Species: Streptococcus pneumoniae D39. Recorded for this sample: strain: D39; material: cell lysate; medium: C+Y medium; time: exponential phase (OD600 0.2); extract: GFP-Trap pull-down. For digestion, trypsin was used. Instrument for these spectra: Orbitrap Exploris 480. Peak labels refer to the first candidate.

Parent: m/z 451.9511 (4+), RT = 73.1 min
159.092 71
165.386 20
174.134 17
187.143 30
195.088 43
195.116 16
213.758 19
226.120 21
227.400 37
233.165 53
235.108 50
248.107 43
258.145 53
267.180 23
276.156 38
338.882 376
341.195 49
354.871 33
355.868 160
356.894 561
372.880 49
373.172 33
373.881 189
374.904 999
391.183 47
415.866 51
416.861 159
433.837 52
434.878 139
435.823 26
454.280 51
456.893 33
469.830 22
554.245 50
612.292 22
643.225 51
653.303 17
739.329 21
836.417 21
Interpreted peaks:
m/z 159.092: imm W
m/z 226.120: b2-H2O
m/z 258.145: y2-H2O
m/z 276.156: y2
m/z 373.172: b3
m/z 391.183: y3
m/z 554.245: y4
Candidates:
  DKEGTFHYSWYDEK, probability 90%
Modified residues: none; Elemental formula: C83H109N19O27; Monoisotopic mass: 1803.7740 Da; Precursor mass error: +0.7 ppm; Matched intensity: 8%; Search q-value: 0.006; Source protein: 6-phosphogluconate dehydrogenase, decarboxylating (gnd, A0A0H2ZLA5); Order not shown by the fragments: D1-E3, G4-W10, E13-K14